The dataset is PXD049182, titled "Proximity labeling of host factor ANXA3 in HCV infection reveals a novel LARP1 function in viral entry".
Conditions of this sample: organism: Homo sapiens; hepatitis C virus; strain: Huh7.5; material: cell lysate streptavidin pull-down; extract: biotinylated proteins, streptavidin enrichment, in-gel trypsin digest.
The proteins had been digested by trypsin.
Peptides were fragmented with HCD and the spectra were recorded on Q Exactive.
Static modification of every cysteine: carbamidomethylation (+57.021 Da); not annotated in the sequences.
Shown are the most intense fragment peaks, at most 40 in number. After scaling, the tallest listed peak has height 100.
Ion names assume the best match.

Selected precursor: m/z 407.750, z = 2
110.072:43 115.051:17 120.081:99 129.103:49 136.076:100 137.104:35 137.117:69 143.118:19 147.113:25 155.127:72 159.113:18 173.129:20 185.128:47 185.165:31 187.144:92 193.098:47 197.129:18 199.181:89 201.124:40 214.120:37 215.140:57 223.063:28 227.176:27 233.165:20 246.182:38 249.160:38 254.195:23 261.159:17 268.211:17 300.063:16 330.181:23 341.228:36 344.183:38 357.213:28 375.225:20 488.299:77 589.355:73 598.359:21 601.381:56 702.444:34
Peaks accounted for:
b2: 115.051
F immonium: 120.081
y1-H2O: 137.117
y1: 155.127
b3: 214.120
y2: 254.195
y3: 341.228
y4: 488.299
y5: 601.381
What it could be:
1. GGVIFSVK[Label:13C(6)15N(2)]: 0.99
Monoisotopic mass: 813.4840 Da
Bonds covered: 6 of 7
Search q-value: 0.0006
Protein: ESF1 homolog (ESF1, Q9H501)
Measured neutral mass: 813.485 Da
Stretches of unproven order: none